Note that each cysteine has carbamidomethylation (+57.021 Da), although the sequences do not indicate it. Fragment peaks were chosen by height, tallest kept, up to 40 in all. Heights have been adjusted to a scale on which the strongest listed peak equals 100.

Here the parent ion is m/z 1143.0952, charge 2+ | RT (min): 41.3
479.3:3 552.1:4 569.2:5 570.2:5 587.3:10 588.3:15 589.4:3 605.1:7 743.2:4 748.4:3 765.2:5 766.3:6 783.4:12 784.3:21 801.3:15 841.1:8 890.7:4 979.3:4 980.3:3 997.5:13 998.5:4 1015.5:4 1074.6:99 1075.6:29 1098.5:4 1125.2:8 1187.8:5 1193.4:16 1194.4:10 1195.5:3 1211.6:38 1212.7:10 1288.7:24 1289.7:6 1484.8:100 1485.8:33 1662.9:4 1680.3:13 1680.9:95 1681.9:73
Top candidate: GNSCSVPVPVTIPAGTVTSSGAVK
Confidence in the match: probable
PTMs: only the fixed ones | Formula: C97H165N27O34S | Mass error: +1.1 ppm | Matched intensity: 87% | Measured neutral mass: 2284.176 Da
Annotation:
587.3,b6-H2O
588.3,b6-NH3
589.4,b6-NH3 13C
605.1,b6
748.4,y8
783.4,b8-H2O or y17-H2O^2+
784.3,b8-NH3
801.3,b8
841.1,y18^2+
890.7,y19^2+
997.5,b10
998.5,b10 13C
1074.6,y12
1075.6,y12 13C
1098.5,b11
1187.8,y13
1211.6,b12
1212.7,b12 13C
1288.7,y14
1289.7,y14 13C
1484.8,y16
1485.8,y16 13C
1662.9,y18-H2O
1680.9,y18
1681.9,y18 13C

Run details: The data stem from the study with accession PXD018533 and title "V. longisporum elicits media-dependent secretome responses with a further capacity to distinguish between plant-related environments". Material from Verticillium longisporum was analysed. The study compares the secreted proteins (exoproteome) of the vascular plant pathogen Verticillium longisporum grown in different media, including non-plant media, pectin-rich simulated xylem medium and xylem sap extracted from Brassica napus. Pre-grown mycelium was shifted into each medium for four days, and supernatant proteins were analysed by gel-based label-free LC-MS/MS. Experimental condition: strain: Vl43; material: culture supernatant (exoproteome); medium: simulated xylem medium; time: 4 days in test medium after 4 days pre-culture. The proteins had been digested by trypsin. Spectra were acquired by CID fragmentation; the instrument was LTQ Orbitrap Velos. Expect fragment mass errors of up to 0.5 m/z.